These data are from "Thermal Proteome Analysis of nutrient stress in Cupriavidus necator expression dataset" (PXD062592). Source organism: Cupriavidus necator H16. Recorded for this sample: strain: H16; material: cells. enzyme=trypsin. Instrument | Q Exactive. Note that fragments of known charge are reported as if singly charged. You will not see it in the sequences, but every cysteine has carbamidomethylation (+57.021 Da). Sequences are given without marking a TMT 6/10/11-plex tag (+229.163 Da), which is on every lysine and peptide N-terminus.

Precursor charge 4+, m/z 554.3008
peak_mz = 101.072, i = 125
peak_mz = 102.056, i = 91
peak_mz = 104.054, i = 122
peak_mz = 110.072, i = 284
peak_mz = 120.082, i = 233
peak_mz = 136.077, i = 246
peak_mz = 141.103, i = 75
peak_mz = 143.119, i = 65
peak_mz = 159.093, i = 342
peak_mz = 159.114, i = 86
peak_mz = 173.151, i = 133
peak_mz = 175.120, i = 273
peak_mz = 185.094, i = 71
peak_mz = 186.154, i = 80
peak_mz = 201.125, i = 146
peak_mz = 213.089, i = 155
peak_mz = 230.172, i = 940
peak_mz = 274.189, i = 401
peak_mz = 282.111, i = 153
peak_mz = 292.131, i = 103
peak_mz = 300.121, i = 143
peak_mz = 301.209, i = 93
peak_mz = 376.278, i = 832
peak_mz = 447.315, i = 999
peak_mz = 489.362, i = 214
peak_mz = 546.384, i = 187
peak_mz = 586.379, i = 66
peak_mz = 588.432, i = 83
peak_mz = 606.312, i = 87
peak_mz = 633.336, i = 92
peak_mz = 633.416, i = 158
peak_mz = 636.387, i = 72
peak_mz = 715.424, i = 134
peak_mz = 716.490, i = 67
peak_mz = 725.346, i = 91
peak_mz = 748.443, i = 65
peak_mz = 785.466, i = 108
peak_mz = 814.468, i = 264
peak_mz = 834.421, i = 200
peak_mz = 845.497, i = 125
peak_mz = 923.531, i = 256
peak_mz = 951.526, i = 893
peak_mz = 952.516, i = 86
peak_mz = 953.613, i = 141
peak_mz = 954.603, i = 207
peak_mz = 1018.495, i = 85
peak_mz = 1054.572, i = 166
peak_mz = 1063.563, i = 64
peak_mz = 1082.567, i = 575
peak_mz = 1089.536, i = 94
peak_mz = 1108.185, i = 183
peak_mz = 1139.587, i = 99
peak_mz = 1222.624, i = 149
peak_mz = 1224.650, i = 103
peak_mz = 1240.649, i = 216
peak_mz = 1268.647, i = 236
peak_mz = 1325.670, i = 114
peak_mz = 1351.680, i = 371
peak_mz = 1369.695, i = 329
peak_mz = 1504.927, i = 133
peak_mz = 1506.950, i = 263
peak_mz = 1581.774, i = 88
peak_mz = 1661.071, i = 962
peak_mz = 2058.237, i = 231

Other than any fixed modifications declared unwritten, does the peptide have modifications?
Nope.

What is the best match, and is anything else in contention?
IRGEEHMWTPDSVAK
Estimated probability: 99%

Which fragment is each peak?
E immonium 102.056 | M immonium 104.054 | H immonium 110.072 | W immonium 159.093 | PD-CO internal 185.094 | PD internal 213.089 | whole tag 230.172 | PDS-H2O internal 282.111 | PDS internal 300.121 | y1 376.278 | y2 447.315 | y3 546.384 | y4 633.416 | y5 748.443 | b5 814.468 | y6 845.497 | a6 923.531 | b6 951.526 | a7 1054.572 | b7 1082.567 | a8 1240.649 | b8 1268.647 | b9-H2O 1351.680 | b9 1369.695 | b11 1581.774

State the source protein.
Glutamate synthase [NADPH] large chain (gltB1, Q0K672), residues 838 to 852.

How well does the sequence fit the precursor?
With a calculated m/z of 554.2990, the error comes to +3.3 ppm.

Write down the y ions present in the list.
y1, y2, y3, y4, y5 and y6.